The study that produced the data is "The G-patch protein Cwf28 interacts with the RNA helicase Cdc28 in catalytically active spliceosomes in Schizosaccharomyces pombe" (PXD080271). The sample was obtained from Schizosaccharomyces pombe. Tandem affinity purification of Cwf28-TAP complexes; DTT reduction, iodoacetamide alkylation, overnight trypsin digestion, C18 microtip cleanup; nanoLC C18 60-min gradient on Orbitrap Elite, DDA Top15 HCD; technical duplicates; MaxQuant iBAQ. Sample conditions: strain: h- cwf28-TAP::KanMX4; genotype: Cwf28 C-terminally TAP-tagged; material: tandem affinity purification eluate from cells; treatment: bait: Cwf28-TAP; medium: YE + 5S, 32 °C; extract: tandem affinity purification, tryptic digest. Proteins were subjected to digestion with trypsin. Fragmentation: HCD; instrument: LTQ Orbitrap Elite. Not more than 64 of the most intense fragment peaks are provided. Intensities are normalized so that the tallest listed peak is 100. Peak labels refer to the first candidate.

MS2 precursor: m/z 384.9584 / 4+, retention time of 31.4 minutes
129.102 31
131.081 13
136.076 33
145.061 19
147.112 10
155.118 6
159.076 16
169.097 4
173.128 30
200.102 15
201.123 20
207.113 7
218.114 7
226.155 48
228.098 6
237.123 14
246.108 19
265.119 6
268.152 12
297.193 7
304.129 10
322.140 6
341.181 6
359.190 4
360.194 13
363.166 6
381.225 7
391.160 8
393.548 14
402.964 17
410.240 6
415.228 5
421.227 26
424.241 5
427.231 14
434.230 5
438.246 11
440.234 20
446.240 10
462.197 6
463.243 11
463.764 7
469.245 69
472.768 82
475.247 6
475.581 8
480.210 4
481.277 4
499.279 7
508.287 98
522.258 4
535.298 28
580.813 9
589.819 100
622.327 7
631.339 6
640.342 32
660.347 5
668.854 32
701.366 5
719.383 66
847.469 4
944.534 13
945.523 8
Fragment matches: y1-18 129.102, internal GT-28 131.081, imm(Y) 136.076, internal SG 145.061, y1 147.112, internal GT 159.076, internal AP 169.097, a2 173.128, b2 201.123, internal PK 226.155, internal SGT-18 228.098, internal TY-28 237.123, internal SGT 246.108, internal TY 265.119, y5(2+) 268.152, internal APK 297.193, internal GTY-18 304.129, internal GTY 322.140, b4-18 341.181, b4 359.190, y7(2+) 360.194, y3 381.225, y11(3+) 393.548, internal PKPS 410.240, y8(2+) 424.241, y12(3+) 427.231, y4 438.246, y13(3+) 446.240, y9-18(2+) 463.764, y9(2+) 472.768, y14(3+) 475.247, y14(3+) iso1 475.581, y10-18(2+) 499.279, y10(2+) 508.287, b5 522.258, y5 535.298, y11-18(2+) 580.813, y11(2+) 589.819, y6 622.327, y12-18(2+) 631.339, y12(2+) 640.342, y13-17(2+) 660.347, y13(2+) 668.854, y7-18 701.366, y7 719.383, y8 847.469, y9 944.534
Potential peptides:
#1 LSGTYAPKPSPGPHK (near certain)
Chemical formula: C70H109N19O20 | Precursor mass error: -3.3 ppm | Explained intensity: 80% | Bonds covered: 13 of 14 | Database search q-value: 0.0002